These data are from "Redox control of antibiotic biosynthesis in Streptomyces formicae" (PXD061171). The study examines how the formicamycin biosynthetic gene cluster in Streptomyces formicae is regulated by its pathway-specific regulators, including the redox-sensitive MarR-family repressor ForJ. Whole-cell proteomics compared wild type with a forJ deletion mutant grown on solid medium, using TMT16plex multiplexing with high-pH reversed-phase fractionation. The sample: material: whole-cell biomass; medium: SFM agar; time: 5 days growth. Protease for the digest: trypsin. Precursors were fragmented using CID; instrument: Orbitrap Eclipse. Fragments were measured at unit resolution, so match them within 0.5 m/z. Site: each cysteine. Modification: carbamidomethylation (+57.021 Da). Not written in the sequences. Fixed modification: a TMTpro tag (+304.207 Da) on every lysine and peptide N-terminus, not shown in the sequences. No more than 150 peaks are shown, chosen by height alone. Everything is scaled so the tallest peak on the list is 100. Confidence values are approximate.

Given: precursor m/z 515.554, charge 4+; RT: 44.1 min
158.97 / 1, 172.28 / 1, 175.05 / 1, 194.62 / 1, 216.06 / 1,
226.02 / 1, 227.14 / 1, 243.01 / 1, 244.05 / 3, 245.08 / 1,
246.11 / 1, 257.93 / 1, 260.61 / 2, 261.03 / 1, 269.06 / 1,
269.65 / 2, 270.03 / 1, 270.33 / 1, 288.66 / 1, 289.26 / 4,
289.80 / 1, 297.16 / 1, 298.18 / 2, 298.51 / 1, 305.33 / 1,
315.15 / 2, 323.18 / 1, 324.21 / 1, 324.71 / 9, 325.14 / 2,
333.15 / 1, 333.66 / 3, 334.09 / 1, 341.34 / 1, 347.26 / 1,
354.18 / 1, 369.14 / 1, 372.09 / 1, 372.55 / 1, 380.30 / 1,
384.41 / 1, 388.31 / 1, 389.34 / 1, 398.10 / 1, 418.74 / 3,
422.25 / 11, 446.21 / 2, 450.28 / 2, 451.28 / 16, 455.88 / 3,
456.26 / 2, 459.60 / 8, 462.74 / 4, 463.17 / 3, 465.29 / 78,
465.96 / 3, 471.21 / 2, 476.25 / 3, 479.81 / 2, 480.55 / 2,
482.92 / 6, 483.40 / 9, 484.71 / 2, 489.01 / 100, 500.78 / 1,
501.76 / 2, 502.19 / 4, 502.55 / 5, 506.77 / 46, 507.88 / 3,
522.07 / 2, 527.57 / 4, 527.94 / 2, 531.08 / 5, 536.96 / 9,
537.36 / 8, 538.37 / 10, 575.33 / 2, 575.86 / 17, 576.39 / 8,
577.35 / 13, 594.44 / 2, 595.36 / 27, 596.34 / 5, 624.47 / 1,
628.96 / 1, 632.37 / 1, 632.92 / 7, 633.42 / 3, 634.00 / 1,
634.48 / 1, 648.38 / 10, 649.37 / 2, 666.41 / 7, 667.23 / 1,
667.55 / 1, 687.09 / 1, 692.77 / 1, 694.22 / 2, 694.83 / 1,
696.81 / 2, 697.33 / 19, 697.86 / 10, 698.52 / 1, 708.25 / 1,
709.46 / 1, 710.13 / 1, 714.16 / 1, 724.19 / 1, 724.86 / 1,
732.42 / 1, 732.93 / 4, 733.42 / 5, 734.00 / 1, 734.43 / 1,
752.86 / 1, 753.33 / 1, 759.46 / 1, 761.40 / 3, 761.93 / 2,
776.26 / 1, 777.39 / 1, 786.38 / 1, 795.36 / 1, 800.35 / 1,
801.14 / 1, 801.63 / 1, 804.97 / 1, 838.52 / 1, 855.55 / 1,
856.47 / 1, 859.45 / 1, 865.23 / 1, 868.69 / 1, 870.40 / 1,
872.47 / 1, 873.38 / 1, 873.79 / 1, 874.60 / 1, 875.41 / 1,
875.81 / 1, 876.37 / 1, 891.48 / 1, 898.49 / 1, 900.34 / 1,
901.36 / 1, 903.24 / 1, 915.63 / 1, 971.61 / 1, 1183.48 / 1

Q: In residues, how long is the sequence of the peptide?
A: 11 residues long.

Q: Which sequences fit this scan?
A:
* KVDAQNEAGSK (confidence 99%)

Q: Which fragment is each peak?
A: 451.28 (y1), 538.37 (y2), 269.65 (y2++), 595.36 (y3), 298.18 (y3++), 666.41 (y4), 333.66 (y4++), 418.74 (b2++), 575.86 (b5++), 632.92 (b6++), 697.33 (b7++), 732.93 (b8++), 761.40 (b9++), 577.35 (y3-H2O), 648.38 (y4-H2O), 596.34 (y3 13C), 649.37 (y4-H2O 13C), 667.23 (y4 13C)

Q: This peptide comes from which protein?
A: Small ribosomal subunit protein uS19 (rpsS, A0A291QE89), residues 18 to 28.

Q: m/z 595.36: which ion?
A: The ion observed at m/z 595.36 is y3. It represents the last 3 residues (GSK), charge 1+.

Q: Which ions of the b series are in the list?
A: b2, b5, b6, b7, b8 and b9.